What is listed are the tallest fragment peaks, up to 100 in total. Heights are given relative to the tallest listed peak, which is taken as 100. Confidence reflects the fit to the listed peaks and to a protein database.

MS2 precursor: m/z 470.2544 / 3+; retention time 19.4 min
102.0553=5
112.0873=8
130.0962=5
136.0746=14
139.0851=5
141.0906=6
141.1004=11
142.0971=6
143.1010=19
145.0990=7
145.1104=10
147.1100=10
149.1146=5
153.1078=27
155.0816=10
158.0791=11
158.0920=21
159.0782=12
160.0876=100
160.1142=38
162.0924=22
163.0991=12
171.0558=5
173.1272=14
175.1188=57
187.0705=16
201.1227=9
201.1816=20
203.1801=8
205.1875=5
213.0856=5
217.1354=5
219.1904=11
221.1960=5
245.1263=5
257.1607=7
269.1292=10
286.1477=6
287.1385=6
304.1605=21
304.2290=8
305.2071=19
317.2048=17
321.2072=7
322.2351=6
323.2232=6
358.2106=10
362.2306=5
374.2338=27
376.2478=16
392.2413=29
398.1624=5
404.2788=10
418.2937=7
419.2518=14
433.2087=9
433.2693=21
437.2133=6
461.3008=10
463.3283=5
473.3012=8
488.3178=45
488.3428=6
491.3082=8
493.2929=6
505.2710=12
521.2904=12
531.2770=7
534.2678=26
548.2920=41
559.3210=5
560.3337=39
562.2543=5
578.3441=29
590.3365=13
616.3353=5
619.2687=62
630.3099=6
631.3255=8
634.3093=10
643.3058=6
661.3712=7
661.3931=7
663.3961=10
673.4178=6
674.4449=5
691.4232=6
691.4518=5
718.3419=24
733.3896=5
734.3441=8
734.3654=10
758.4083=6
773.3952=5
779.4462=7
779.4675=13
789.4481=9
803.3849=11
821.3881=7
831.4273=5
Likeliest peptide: [+304.2054]-SVSLVGEEER - very high
Elemental formula: C52[13C]7H101N16[15N]O22
Error: -7.0 ppm
Share of listed intensity explained: 27%
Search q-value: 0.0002
Protein match: Probable ATP-dependent RNA helicase DDX27 (Ddx27, Q921N6)
Protein's organism: Mus musculus
Assignments: 102.0553 [immonium E], 112.0873 [immonium R-NH3], 158.0920 [y1-NH3], 175.1188 [y1], 286.1477 [y2-H2O], 287.1385 [y2-NH3], 304.1605 [y2], 392.2413 [b1], 433.2087 [y3], 473.3012 [b2-H2O], 491.3082 [b2], 560.3337 [b3-H2O], 562.2543 [y4], 578.3441 [b3], 619.2687 [y5], 673.4178 [b4-H2O], 691.4232 [b4], 718.3419 [y6], 831.4273 [y7]

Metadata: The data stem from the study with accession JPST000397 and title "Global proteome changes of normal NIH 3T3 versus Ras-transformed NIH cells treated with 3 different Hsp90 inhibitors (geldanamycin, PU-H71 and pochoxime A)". organism=Mus musculus. An isogenic pair of normal and Ras-transformed NIH-3T3 mouse fibroblasts was used to test how three chemically different Hsp90 inhibitors (geldanamycin, PU-H71, pochoxime A) change the proteome, and whether transformed cells are more sensitive. Cells were treated at IC25 doses or with DMSO for 24 h, and the eight conditions were multiplexed with iTRAQ 8-plex in three biological experiments, each fractionated before LC-MS/MS. Experimental condition: material: cultured fibroblast cells; time: 24 h treatment; medium: DMEM with 10% fetal bovine serum; mixed in run: normal NIH-3T3 and Ras-transformed NIH-3T3 cells treated with vehicle (DMSO), geldanamycin, PU-H71 or pochoxime A. Enzyme used for proteolysis: trypsin. Tandem mass spectra were obtained on TripleTOF 5600.